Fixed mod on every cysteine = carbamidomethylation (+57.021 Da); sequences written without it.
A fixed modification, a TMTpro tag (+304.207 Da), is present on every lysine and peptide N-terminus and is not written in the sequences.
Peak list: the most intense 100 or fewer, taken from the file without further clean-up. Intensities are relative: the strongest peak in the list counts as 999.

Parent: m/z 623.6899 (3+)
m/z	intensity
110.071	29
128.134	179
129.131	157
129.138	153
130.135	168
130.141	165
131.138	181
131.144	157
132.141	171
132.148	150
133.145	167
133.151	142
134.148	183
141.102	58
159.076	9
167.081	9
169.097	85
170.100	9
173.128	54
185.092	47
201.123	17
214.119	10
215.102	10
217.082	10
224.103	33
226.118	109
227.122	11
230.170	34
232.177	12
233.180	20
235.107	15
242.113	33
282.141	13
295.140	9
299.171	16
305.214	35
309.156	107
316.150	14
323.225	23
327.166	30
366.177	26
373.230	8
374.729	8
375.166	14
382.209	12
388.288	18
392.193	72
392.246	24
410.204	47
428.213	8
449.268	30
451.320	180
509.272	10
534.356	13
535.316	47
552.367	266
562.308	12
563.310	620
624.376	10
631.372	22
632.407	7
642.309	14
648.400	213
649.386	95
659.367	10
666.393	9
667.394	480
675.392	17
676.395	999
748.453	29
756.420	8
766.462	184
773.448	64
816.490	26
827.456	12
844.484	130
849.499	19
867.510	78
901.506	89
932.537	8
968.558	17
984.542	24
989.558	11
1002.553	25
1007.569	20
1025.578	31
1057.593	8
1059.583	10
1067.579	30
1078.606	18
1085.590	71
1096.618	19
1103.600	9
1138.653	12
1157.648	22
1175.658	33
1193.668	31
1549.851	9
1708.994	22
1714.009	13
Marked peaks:
m/z 451.32: y1 +K
m/z 552.37: y2 +T
m/z 667.39: y3 +D
m/z 766.46: y4 +V
m/z 867.51: y5 +T
m/z 968.56: y6 +T
m/z 1025.58: y7 +G
m/z 1096.62: y8 +A
m/z 1193.67: y9 +P
m/z 392.25: b1 +S
m/z 449.27: b2 +G
m/z 563.31: b3 +N
m/z 676.40: b4 +I
m/z 773.45: b5 +P
m/z 844.48: b6 +A
m/z 901.51: b7 +G
m/z 1002.55: b8 +T
m/z 1103.60: b9 +T
m/z 534.36: y2-H2O
m/z 649.39: y3-H2O
m/z 748.45: y4-H2O
m/z 374.73: y4-H2O²⁺
m/z 849.50: y5-H2O
m/z 1007.57: y7-H2O
m/z 1078.61: y8-H2O
m/z 1175.66: y9-H2O
m/z 659.37: b4-NH3
m/z 756.42: b5-NH3
m/z 827.46: b6-NH3
m/z 984.54: b8-H2O
m/z 1085.59: b9-H2O
m/z 535.32: a3
m/z 648.40: a4
m/z 816.49: a6
m/z 141.10: int PA-CO
m/z 159.08: int GT
m/z 169.10: int PA
m/z 173.13: int TV-CO
m/z 201.12: int TV
m/z 215.10: int VD
m/z 217.08: int DT
m/z 226.12: int PAG
m/z 316.15: int TVD
m/z 327.17: int PAGT
m/z 382.21: int GNIP
m/z 428.21: int PAGTT
m/z 305.21: cleaved tag
m/z 128.13: reporter ion
m/z 129.13: reporter ion
m/z 129.14: reporter ion
m/z 130.14: reporter ion
m/z 130.14: reporter ion
m/z 131.14: reporter ion
m/z 131.14: reporter ion
m/z 132.14: reporter ion
m/z 132.15: reporter ion
m/z 133.15: reporter ion
m/z 133.15: reporter ion
m/z 134.15: reporter ion
m/z 170.10: int PA+i
m/z 227.12: int PAG+i
Top candidate: SGNIPAGTTVDTK, very high
Formula: C68[13C]14H139N17[15N]4O27 | Calculated mass: 1868.0500 Da | Cleavages seen: 12 of 12 | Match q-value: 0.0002 | Precursor neutral mass: 1868.048 Da

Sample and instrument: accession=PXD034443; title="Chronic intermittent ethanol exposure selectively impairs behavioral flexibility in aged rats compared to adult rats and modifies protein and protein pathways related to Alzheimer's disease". The biological source of the sample is Rattus norvegicus. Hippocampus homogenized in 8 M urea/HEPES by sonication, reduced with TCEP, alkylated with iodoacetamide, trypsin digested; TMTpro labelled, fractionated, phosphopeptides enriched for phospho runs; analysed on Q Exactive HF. Recorded for this sample: material: hippocampus; time: aged (70 weeks old at start); tmt mix: ethanol gavage and water gavage rats; fraction: 24. Peptides were produced with trypsin as the protease. Acquired on Q Exactive HF.